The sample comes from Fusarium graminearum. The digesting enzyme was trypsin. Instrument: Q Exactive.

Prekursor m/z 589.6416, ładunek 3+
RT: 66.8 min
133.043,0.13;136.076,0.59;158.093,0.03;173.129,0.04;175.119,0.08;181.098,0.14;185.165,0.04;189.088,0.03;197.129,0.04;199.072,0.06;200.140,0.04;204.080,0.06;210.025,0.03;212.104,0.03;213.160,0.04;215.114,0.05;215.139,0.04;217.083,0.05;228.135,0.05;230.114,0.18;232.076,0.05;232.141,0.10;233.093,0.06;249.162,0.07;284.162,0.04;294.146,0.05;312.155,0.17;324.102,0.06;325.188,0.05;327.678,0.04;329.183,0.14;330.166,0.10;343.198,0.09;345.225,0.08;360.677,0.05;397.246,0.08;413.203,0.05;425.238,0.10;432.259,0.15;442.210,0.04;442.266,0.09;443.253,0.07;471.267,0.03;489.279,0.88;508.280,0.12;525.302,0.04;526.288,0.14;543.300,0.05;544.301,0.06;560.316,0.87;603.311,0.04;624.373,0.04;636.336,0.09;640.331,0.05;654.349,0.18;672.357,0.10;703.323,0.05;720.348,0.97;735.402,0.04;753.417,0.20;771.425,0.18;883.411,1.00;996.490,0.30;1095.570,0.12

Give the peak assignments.
y1 175.119
y2 232.141
y3 345.225
y4 432.259
y5 489.279
y6 560.316
y7 720.348
y7 2+ 360.677
y8 883.411
y8 2+ 442.210
y9 996.490
y10 1095.570
b2 217.083
b3 330.166
b4 443.253
b5 544.301
b6 672.357
b7 771.425
y1-NH3 158.093
y2-NH3 215.114
y5-H2O 471.267
y7-NH3 703.323
y11-H2O 2+ 603.311
b2-H2O 199.072
b3-H2O 312.155
b4-H2O 425.238
b5-H2O 526.288
b6-H2O 654.349
b7-H2O 753.417
a2 189.088
VL-CO internal 185.165
LT-H2O internal 197.129
QV-CO internal 200.140
C(cam)A-CO internal 204.080
TQ-H2O internal 212.104
VL internal 213.160
LT internal 215.139
QV internal 228.135
TQ internal 230.114
C(cam)A internal 232.076
YC(cam) internal 324.102
LTQ-H2O internal 325.188
TQV internal 329.183
LTQ internal 343.198
LTQV internal 442.266
imm. C(cam) 133.043
imm. Y 136.076

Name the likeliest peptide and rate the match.
- ESILTQVLYC(cam)AGSLGR - 99%

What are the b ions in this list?
b2, b3, b4, b5, b6 and b7.

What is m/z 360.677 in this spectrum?
The peak at m/z 360.677 belongs to y7 2+, i.e. the last 7 residues (CAGSLGR), charge 2+.

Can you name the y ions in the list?
y1, y2, y3, y4, y5, y6, y7, y8, y9 and y10.